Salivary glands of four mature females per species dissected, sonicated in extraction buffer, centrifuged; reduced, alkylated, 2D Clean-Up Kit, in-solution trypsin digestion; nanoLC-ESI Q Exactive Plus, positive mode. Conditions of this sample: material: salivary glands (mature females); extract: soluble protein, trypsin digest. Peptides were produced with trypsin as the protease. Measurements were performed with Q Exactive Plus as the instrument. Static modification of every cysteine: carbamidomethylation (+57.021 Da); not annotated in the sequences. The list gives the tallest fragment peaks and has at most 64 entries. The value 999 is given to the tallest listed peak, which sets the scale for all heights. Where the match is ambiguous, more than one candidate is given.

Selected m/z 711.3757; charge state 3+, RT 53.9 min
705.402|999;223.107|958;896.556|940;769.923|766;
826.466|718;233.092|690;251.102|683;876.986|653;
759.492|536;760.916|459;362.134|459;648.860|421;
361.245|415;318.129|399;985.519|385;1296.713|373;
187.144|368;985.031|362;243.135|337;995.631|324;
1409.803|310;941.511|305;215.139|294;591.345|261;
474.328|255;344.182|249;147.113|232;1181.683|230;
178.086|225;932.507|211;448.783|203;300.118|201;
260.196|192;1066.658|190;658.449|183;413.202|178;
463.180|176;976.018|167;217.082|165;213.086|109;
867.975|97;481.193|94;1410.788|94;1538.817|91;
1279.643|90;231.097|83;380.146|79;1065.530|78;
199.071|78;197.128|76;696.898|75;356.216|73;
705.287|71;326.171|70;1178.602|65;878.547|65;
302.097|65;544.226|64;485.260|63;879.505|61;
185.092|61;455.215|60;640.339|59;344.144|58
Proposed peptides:
1. YSETLELDDAVHTAILTLK, near certain, 99%
Monoisotopic mass: 2131.1049 Da
Error: +0.2 ppm
Intensity explained: 90%
Bonds covered: 17 of 18
Precursor neutral mass: 2131.105 Da
Order taken from the database: A14-I15
Assignments: 147.11 -> y1; 187.14 -> internal TL-CO; 197.13 -> internal TL-H2O; 199.07 -> internal SE-H2O; 213.09 -> internal ET-H2O; 215.14 -> internal TL; 217.08 -> internal SE; 223.11 -> a2; 231.10 -> internal ET; 233.09 -> b2-H2O; 243.14 -> internal LE; 251.10 -> b2; 260.20 -> y2; 300.12 -> internal SET-H2O; 302.10 -> internal DDA; 318.13 -> internal SET; 326.17 -> internal ETL-H2O; 344.14 -> internal LDD; 344.18 -> internal ETL; 356.22 -> internal LEL; 361.25 -> y3; 362.13 -> b3-H2O; 380.15 -> b3; 448.78 -> y8++; 463.18 -> b4-H2O; 474.33 -> y4; 481.19 -> b4; 591.35 -> y11++; 648.86 -> y12++; 658.45 -> y6; 705.40 -> y13++; 759.49 -> y7; 760.92 -> y14-H2O++; 769.92 -> y14++; 826.47 -> y15++; 867.98 -> y16-H2O++; 876.99 -> y16++; 878.55 -> y8-H2O; 896.56 -> y8; 932.51 -> y17-H2O++; 941.51 -> y17++; 976.02 -> y18-H2O++; 985.03 -> y18++; 995.63 -> y9; 1066.66 -> y10; 1181.68 -> y11; 1296.71 -> y12; 1409.80 -> y13